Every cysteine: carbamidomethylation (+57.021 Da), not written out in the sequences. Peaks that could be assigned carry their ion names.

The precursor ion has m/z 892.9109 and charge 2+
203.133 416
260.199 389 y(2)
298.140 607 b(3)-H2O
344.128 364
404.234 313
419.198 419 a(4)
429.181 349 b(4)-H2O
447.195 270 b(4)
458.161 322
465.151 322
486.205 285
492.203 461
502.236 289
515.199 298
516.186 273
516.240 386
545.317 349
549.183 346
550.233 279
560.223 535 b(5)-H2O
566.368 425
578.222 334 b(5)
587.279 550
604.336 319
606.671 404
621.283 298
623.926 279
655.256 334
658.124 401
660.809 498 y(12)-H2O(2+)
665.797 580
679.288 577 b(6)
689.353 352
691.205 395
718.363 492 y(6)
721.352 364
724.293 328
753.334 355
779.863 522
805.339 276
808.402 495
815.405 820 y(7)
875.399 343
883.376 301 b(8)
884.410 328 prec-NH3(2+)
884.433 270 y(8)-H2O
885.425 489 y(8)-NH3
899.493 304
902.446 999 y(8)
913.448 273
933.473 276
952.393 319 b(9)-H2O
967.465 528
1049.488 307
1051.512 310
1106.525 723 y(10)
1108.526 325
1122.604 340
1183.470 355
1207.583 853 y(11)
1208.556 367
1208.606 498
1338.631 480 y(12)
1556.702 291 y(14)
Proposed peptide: DISMMTGFSPDVEDLK
How sure: 99%
Runners-up: none
Mods: none | Share of listed intensity explained: 40% | Cleavages seen: 8 of 15 | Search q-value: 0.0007 | Organism: Bos taurus | Observed mass: 1783.807 Da | Specificity: one end was not made by the enzyme | Residues the ladder does not order: D1-I2, S3-M4, G7-F8, D11-D14, L15-K16

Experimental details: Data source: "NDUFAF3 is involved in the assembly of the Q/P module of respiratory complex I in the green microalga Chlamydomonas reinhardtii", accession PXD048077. Organism: Chlamydomonas reinhardtii. Sample details: material: purified mitochondria; extract: immunoprecipitation eluate. The protease used was trypsin. Spectra were acquired on Q Exactive.